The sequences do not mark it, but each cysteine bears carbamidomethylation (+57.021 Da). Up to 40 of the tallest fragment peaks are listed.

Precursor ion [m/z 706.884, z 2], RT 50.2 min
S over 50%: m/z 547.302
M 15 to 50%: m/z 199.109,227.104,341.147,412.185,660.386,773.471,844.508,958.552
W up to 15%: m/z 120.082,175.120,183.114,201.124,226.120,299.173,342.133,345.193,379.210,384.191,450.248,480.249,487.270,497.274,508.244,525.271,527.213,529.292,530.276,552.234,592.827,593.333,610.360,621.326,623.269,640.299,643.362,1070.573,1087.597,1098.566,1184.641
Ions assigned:
175.120 → y1
379.210 → y3
450.248 → y4
547.302 → y5
660.386 → y6
773.471 → y7
844.508 → y8
958.552 → y9
1087.597 → y10
1184.641 → y11
592.827 → y11(2+)
640.299 → b6
530.276 → y5-NH3
643.362 → y6-NH3
1070.573 → y10-NH3
552.234 → b5-NH3
623.269 → b6-NH3
201.124 → a2
199.109 → int PE-CO
226.120 → int PAG
227.104 → int PE
299.173 → int NAL
341.147 → int PEN
342.133 → int DPE
412.185 → int PENA
525.271 → int PENAL
120.082 → Imm-F
593.333 → y11(2+)+i
Suggested sequence: LDPENALLPAGFR
Estimated probability: 0.99
Modified residues: none; Elemental formula: C64H101N17O19; Explained intensity: 88%; Cleavages seen: 10 of 12; Protein: Tropomodulin-3 (TMOD3, Q9NYL9); Protein positions: 39-51; Observed mass: 1411.753 Da

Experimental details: The origin of the sample is Homo sapiens. Fragmentation was done with HCD.